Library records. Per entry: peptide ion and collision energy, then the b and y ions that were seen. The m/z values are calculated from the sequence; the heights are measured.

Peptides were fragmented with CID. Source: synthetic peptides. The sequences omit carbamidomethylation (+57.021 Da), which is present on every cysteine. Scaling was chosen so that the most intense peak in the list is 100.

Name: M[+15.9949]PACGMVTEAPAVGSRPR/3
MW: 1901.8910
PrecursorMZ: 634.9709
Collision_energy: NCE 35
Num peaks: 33
245.095 14 b(2)
258.156 6 y(4)++
272.172 6 y(2)
316.133 12 b(3)
336.201 3 y(6)++
420.246 7 y(8)++
428.273 3 y(3)
455.764 46 y(9)++
476.163 8 b(4)
515.305 5 y(4)
520.286 29 y(10)++
533.185 9 b(5)
570.810 68 y(11)++
572.326 14 y(5)
620.344 36 y(12)++
664.225 4 b(6)
671.395 5 y(6)
685.864 29 y(13)++
714.375 72 y(14)++
742.432 6 y(7)
763.294 7 b(7)
794.390 100 y(15)++
816.371 4 b(16)++
829.909 74 y(16)++
839.485 7 y(8)
864.341 4 b(8)
864.897 4 b(17)++
878.435 34 y(17)++
910.522 6 y(9)
993.384 18 b(9)
1039.564 7 y(10)
1064.421 5 b(10)
1140.612 7 y(11)

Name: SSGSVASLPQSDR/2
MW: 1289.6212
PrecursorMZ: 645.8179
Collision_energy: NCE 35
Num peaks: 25
232.093 1 b(3)
290.146 1 y(2)
319.125 2 b(4)
358.190 1 y(6)++
377.178 3 y(3)
418.193 9 b(5)
437.225 1 y(8)++
486.759 1 y(9)++
489.230 8 b(6)
505.237 1 y(4)
530.275 1 y(10)++
576.262 4 b(7)
602.289 100 y(5)
602.302 100 y(12)++
689.346 18 b(8)
715.373 22 y(6)
786.399 1 b(9)
802.405 45 y(7)
873.442 52 y(8)
914.458 1 b(10)
972.511 6 y(9)
1001.490 1 b(11)
1059.543 1 y(10)
1116.517 2 b(12)
1116.564 2 y(11)

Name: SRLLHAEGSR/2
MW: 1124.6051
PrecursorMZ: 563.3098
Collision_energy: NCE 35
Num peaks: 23
175.119 2 y(1)
244.140 1 b(2)
260.130 1 y(5)++
262.151 1 y(2)
304.187 1 b(5)++
319.172 1 y(3)
328.659 1 y(6)++
357.224 1 b(3)
385.201 1 y(7)++
441.743 100 y(8)++
448.215 1 y(4)
470.309 1 b(4)
476.254 2 b(9)++
519.794 1 y(9)++
607.367 1 b(5)
656.311 1 y(6)
678.405 1 b(6)
769.395 1 y(7)
807.447 1 b(7)
864.469 1 b(8)
882.479 1 y(8)
951.501 3 b(9)
1038.580 1 y(9)

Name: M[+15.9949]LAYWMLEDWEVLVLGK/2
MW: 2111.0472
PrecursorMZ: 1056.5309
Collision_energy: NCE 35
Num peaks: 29
317.218 12 y(3)
332.164 2 b(3)
416.287 7 y(4)
472.284 3 y(8)++
495.227 6 b(4)
529.371 14 y(5)
594.319 8 y(10)++
628.439 15 y(6)
681.307 11 b(5)
757.482 22 y(7)
809.421 4 y(13)++
812.347 23 b(6)
925.431 100 b(7)
926.471 29 y(15)++
943.561 60 y(8)
1169.501 12 b(9)
1187.631 40 y(10)
1300.715 35 y(11)
1355.580 5 b(10)
1431.755 6 y(12)
1484.622 12 b(11)
1583.691 16 b(12)
1617.834 13 y(13)
1696.775 7 b(13)
1780.898 5 y(14)
1795.843 8 b(14)
1851.935 12 y(15)
1908.927 12 b(15)
1965.949 6 b(16)

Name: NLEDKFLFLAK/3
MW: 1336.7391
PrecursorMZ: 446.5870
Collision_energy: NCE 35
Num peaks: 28
147.113 1 y(1)
166.121 1 y(3)++
218.150 1 y(2)
228.134 10 b(2)
239.655 4 y(4)++
296.197 2 y(5)++
300.653 1 b(5)++
331.234 5 y(3)
357.177 1 b(3)
369.731 2 y(6)++
374.187 1 b(6)++
430.729 4 b(7)++
472.204 1 b(4)
478.302 16 y(4)
491.292 6 y(8)++
504.263 1 b(8)++
555.813 100 y(9)++
560.805 1 b(9)++
591.386 3 y(5)
596.324 1 b(10)++
600.299 1 b(5)
612.355 10 y(10)++
738.455 1 y(6)
747.367 3 b(6)
860.451 1 b(7)
866.550 1 y(7)
1007.520 1 b(8)
1120.604 1 b(9)

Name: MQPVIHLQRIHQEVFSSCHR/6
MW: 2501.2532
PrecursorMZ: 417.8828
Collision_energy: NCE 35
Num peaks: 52
158.074 1 y(3)+++
175.119 4 y(1)
187.085 1 y(4)+++
216.096 1 y(5)+++
236.608 2 y(3)++
260.106 33 b(2)
265.118 4 y(6)+++
280.124 5 y(4)++
298.141 3 y(7)+++
312.178 8 y(2)
323.640 20 y(5)++
341.156 2 y(8)+++
353.689 2 b(6)++
368.543 2 b(9)+++
383.842 23 y(9)+++
397.174 44 y(6)++
406.238 5 b(10)+++
410.231 100 b(7)++
451.924 22 b(11)+++
456.228 2 b(4)
467.223 2 y(11)+++
474.260 3 b(8)++
511.230 3 y(8)++
519.256 6 y(12)+++
537.624 23 b(13)+++
552.311 2 b(9)++
559.241 9 y(4)
569.312 3 b(5)
570.647 6 b(14)+++
575.259 3 y(9)++
599.637 4 y(14)+++
608.853 2 b(10)++
619.670 1 b(15)+++
643.788 1 y(10)++
645.324 3 y(15)+++
646.273 6 y(5)
648.681 2 b(16)+++
677.382 6 b(11)++
677.691 6 b(17)+++
683.018 1 y(16)+++
706.370 1 b(6)
716.041 1 y(17)+++
741.412 1 b(12)++
748.392 1 y(18)+++
778.381 1 y(12)++
791.078 1 y(19)+++
793.341 1 y(6)
805.933 1 b(13)++
855.467 1 b(14)++
892.409 1 y(7)
898.952 1 y(14)++
1096.049 1 b(18)++

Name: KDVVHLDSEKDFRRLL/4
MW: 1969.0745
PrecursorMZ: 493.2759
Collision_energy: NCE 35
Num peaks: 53
172.102 1 b(3)++
193.780 1 b(5)+++
201.147 1 y(3)++
231.475 1 b(6)+++
235.490 1 y(5)+++
244.129 1 b(2)
245.186 1 y(2)
269.817 1 b(7)+++
279.198 1 y(4)++
290.166 1 b(5)++
316.531 1 y(7)+++
343.198 1 b(3)
346.708 1 b(6)++
352.732 100 y(5)++
359.545 1 y(8)+++
384.540 1 b(10)+++
388.556 1 y(9)+++
401.287 1 y(3)
404.222 1 b(7)++
410.245 1 y(6)++
422.882 1 b(11)+++
426.898 4 y(10)+++
442.266 2 b(4)
447.738 1 b(8)++
464.593 4 y(11)+++
474.293 4 y(7)++
510.279 3 y(12)+++
512.259 2 b(9)++
523.939 1 b(13)+++
538.814 2 y(8)++
543.302 2 y(13)+++
557.388 1 y(4)
575.973 3 b(14)+++
576.306 3 b(10)++
576.325 3 y(14)+++
579.325 3 b(5)
582.330 5 y(9)++
614.667 13 y(15)+++
633.820 26 b(11)++
639.844 11 y(10)++
692.409 1 b(6)
696.386 9 y(11)++
704.457 1 y(5)
707.354 1 b(12)++
764.915 2 y(12)++
785.405 1 b(13)++
807.436 2 b(7)
814.449 1 y(13)++
819.484 1 y(6)
894.468 1 b(8)
947.578 1 y(7)
1023.511 1 b(9)
1076.621 1 y(8)

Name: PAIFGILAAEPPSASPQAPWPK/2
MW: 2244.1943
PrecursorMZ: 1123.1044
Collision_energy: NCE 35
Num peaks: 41
429.250 1 b(4)
430.245 1 y(3)
486.271 1 b(5)
527.298 2 y(4)
583.304 1 y(11)++
598.335 1 y(5)
599.355 3 b(6)
631.830 1 y(12)++
696.351 1 y(13)++
712.439 5 b(7)
726.393 1 y(6)
731.870 1 y(14)++
783.476 8 b(8)
823.446 4 y(7)
854.513 12 b(9)
880.473 1 y(17)++
910.478 4 y(8)
981.515 1 y(9)
982.517 1 y(19)++
983.556 58 b(10)
1039.059 1 y(20)++
1068.547 1 y(10)
1074.578 1 y(21)++
1080.609 2 b(11)
1165.600 2 y(11)
1177.662 1 b(12)
1262.653 100 y(12)
1264.694 5 b(13)
1335.731 3 b(14)
1391.695 14 y(13)
1422.763 3 b(15)
1462.733 11 y(14)
1519.816 1 b(16)
1533.770 6 y(15)
1646.854 3 y(16)
1647.874 2 b(17)
1718.911 3 b(18)
1759.938 1 y(17)
1815.964 1 b(19)
1816.959 1 y(18)
1964.028 1 y(19)

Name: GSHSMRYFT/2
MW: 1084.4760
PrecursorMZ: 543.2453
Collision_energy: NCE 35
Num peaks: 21
185.079 1 b(4)++
267.134 3 y(2)
282.120 9 b(3)
293.653 1 y(4)++
328.650 2 b(6)++
359.173 1 y(5)++
369.152 8 b(4)
402.689 1 y(6)++
410.182 11 b(7)++
430.197 3 y(3)
471.219 97 y(7)++
483.716 100 b(8)++
500.192 3 b(5)
514.735 8 y(8)++
586.298 8 y(4)
656.293 7 b(6)
717.339 21 y(5)
804.371 55 y(6)
819.357 8 b(7)
941.430 2 y(7)
966.425 6 b(8)

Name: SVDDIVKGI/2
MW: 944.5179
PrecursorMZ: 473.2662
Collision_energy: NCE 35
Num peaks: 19
187.108 27 b(2)
189.123 12 y(2)
265.189 1 y(5)++
302.135 8 b(3)
317.218 26 y(3)
322.703 1 y(6)++
379.208 1 b(7)++
380.216 3 y(7)++
407.719 8 b(8)++
416.287 44 y(4)
417.162 18 b(4)
529.371 10 y(5)
530.246 19 b(5)
629.314 18 b(6)
644.398 16 y(6)
757.409 12 b(7)
759.425 100 y(7)
814.430 10 b(8)
858.493 1 y(8)

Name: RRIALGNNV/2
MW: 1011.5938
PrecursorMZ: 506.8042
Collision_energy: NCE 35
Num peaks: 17
232.129 15 y(2)
249.169 9 b(4)++
305.711 15 b(5)++
313.210 25 b(2)
334.222 22 b(6)++
346.172 5 y(3)
391.243 100 b(7)++
403.194 6 y(4)
426.294 43 b(3)
516.278 12 y(5)
587.315 8 y(6)
610.415 10 b(5)
667.436 11 b(6)
700.399 12 y(7)
781.479 10 b(7)
856.500 16 y(8)
895.522 4 b(8)